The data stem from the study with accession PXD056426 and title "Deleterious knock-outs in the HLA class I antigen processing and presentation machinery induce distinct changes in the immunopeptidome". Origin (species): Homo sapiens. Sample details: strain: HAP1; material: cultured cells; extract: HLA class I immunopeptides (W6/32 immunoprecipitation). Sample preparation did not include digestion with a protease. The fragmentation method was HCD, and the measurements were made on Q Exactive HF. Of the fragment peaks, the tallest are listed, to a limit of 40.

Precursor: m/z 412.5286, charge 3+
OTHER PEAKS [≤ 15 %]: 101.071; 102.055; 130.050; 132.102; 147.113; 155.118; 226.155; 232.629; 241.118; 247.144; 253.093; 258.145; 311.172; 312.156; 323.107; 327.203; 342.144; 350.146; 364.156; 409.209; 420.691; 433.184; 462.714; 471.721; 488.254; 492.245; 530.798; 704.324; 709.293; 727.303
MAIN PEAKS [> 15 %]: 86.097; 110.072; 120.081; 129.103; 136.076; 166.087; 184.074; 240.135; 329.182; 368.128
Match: KEAYPDHTQF (confidence 99%)
Theoretical neutral mass: 1234.5619 Da
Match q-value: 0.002
Order taken from the database: K1-E2, P5-D6, H7-T8
Assigned peaks:
* 166.087 = y(1) +F
* 258.145 = b(2) +KE
* 329.182 = b(3) +A
* 492.245 = b(4) +Y
* 704.324 = b(6) +PD
* 471.721 = b(8)^2+ +HT
* 727.303 = y(6)-NH3
* 364.156 = y(6)-NH3^2+
* 240.135 = b(2)-H2O
* 241.118 = b(2)-NH3
* 311.172 = b(3)-H2O
* 312.156 = b(3)-NH3
* 462.714 = b(8)-H2O^2+
* 253.093 = DH internal
* 350.146 = PDH internal
* 101.071 = imm Q
* 102.055 = imm E
* 110.072 = imm H
* 120.081 = imm F
* 136.076 = imm Y